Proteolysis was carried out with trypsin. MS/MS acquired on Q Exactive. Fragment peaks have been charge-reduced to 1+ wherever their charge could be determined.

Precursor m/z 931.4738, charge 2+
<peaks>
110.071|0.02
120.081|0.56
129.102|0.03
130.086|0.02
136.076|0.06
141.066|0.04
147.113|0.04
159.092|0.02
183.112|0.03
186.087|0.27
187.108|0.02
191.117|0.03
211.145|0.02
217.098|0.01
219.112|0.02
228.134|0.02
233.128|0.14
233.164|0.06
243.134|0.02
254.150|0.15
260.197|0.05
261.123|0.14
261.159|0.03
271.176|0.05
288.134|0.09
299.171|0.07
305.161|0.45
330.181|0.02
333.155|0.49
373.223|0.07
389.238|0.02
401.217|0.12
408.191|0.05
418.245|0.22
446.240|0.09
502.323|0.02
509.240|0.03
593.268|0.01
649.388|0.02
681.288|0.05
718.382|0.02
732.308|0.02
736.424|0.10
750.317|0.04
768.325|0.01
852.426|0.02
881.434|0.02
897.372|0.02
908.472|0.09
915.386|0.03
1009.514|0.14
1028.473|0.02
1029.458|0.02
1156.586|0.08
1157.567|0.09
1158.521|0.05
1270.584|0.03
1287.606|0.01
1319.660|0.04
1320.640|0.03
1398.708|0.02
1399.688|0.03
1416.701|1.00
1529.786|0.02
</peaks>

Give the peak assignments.
y1+ +K 147.113
y2+ +L 260.197
y3+ +E 389.238
y4+ +L 502.323
y5+ +F 649.388
y6+ +S 736.424
y8+ +GD 908.472
y9+ +T 1009.514
y10+ +F 1156.586
y11+ +Y 1319.660
y12+ +P 1416.701
y13+ +I 1529.786
b3+ +GGA 186.087
b4+ +F 333.155
b5+ +I 446.240
y1-H2O+ 129.102
y1-NH3+ 130.086
y12-NH3+ 1399.688
a4+ 305.161
a5+ 418.245
internal-AF-CO 191.117
internal-IP 211.145
internal-AF 219.112
internal-PY-CO 233.128
internal-FI-CO 233.164
internal-LE 243.134
internal-PY 261.123
internal-FI 261.159
internal-PYF 408.191
internal-PYFT 509.240
internal-PYFTGD 681.288
imm F 120.081
imm Y 136.076

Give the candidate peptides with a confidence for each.
GGAFIPYFTGDSFLELK
Certainty: 99%

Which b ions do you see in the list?
b3, b4 and b5.

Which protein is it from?
Agrin (agrn, A0A8M9PKT2), residues 1624 to 1640.

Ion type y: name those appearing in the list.
y1, y2, y3, y4, y5, y6, y8, y9, y10, y11, y12 and y13.

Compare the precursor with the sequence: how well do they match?
Referenced to the computed m/z of 931.4722, the error is +1.7 ppm.